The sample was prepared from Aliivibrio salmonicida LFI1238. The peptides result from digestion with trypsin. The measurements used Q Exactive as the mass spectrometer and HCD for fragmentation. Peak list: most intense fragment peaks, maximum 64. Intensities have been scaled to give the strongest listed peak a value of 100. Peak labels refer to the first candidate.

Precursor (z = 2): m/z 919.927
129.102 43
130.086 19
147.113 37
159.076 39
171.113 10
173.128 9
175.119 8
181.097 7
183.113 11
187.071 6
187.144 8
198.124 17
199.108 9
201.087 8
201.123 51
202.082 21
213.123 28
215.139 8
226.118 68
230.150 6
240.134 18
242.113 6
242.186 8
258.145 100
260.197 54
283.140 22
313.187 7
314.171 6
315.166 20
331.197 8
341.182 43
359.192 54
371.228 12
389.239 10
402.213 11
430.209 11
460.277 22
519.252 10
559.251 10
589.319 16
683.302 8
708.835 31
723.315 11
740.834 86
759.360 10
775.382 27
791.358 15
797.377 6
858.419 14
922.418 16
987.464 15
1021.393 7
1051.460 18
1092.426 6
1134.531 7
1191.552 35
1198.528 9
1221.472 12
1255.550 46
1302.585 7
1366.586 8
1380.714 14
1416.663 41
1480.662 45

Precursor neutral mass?
1837.839 Da, from (m/z − 1.00728) × 2.

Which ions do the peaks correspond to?
147.113 y1 +K | 260.197 y2 +L | 389.239 y3 +E | 460.277 y4 +A | 589.319 y5 +E | 775.382 y7 +GE | 922.418 y8 +M(ox) | 1051.460 y9 +E | 1198.528 y10 +F | 1255.550 y11 +G | 1480.662 y13 +PQ | 740.834 y13^2 | 791.358 y14^2 +T | 159.076 b2 +TG | 258.145 b3 +V | 359.192 b4 +T | 129.102 y1-18 | 130.086 y1-17 | 242.186 y2-18 | 371.228 y3-18 | 858.419 y8-64 | 987.464 y9-64 | 1134.531 y10-64 | 1191.552 y11-64 | 1366.586 y12-17 | 683.302 y12-18^2 | 1416.663 y13-64 | 708.835 y13-64^2 | 759.360 y14-64^2 | 240.134 b3-18 | 341.182 b4-18 | 230.150 a3 | 331.197 a4 | 171.113 int. TP-28 | 173.128 int. VT-28 | 181.097 int. TP-18 | 183.113 int. VT-18 | 187.071 int. GE | 198.124 int. PQ-28 | 199.108 int. TP | 201.087 int. EA | 201.123 int. VT | 226.118 int. PQ | 283.140 int. PQG | 314.171 int. AEL | 430.209 int. PQGF | 559.251 int. PQGFE

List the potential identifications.
#1 TGVTPQGFEM(ox)GEEAELK [near certain, 99%]

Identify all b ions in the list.
b2, b3 and b4.

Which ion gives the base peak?
The peak at m/z 258.145 comes from b3, that is, the first 3 residues (TGV), charge 1+.

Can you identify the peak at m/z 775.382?
m/z 775.382 is identified as y7, representing the last 7 residues (GEEAELK), charge 1+.